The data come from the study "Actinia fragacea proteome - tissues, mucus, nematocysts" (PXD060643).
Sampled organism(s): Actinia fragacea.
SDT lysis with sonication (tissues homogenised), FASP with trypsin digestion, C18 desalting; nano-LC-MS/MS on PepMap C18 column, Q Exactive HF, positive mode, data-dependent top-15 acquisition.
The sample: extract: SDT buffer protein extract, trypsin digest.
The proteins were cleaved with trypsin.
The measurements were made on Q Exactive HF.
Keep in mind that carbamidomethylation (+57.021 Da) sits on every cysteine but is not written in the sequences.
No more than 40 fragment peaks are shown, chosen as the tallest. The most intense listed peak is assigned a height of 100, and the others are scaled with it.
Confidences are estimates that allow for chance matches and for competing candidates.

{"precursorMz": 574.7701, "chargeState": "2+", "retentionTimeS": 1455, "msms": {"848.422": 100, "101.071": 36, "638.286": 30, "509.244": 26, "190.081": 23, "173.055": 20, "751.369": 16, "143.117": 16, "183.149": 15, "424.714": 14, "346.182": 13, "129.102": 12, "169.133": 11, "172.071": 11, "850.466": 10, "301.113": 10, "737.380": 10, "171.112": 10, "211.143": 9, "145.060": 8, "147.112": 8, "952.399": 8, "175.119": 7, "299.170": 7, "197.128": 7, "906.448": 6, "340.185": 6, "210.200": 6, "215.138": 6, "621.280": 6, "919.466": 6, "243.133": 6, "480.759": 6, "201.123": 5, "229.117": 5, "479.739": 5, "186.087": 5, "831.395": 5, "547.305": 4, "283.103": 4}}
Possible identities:
1) DGQPLEYGGGR [high, 99%]
Modified residues: none; Chemical formula: C48H73N15O18; Matched intensity: 68%; Bonds covered: 7 of 10
Explained peaks:
175.119,y1
346.182,y4
509.244,y5
638.286,y6
751.369,y7
848.422,y8
424.714,y8²⁺
173.055,b2
301.113,b3
831.395,y8-NH3
479.739,y9-H2O²⁺
283.103,b3-H2O
145.060,a2
172.071,internal GGG
183.149,internal PL-CO
186.087,internal GQ
211.143,internal PL
215.138,internal LE-CO
243.133,internal LE
340.185,internal PLE
101.071,immonium Q